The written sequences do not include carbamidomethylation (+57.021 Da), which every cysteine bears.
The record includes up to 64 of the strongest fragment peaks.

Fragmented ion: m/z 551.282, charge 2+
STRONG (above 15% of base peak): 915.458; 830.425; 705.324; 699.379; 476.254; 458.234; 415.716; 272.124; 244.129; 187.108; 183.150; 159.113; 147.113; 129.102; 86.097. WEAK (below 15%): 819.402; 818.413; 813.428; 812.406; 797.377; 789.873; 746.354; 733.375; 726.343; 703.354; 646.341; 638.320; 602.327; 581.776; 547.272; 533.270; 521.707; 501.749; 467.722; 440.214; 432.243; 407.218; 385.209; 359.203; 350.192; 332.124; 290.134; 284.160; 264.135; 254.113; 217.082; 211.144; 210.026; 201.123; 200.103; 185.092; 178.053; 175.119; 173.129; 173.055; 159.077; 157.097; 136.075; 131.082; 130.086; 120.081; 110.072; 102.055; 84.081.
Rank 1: VSPINDPTMK, 0.90
Mods: none
Formula: C47H80N12O16S
Theoretical neutral mass: 1100.5536 Da
Matched intensity: 38%
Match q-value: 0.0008
Protein match: Ketn-1 (WBGene00115220, A0A2A6C1B7)
Precursor neutral mass: 1100.549 Da
Order taken from the database: N5-D6, P7-M9
Fragment annotation: K-NH3 immonium 84.081, L/I immonium 86.097, y1-H2O+ 129.102, y1-NH3+ 130.086, y1+ 147.113, a2+ 159.113, b2+ 187.108, b3+ 284.160, PIND internal 440.214, y8++ 458.234, y4+ 476.254, y9++ 501.749, y6+ 705.324, y7+ 818.413, y8+ 915.458

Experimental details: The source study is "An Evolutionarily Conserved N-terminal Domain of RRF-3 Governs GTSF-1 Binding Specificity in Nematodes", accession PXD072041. Species listed for the study: Caenorhabditis briggsae and Pristionchus pacificus. Sample conditions: material: whole animals (gravid adults); genotype: wild type; treatment: IgG control (rabbit IgG); time: adult; extract: immunoprecipitation. Protease used: trypsin. The fragmentation method was HCD, and the measurements were made on Q Exactive Plus.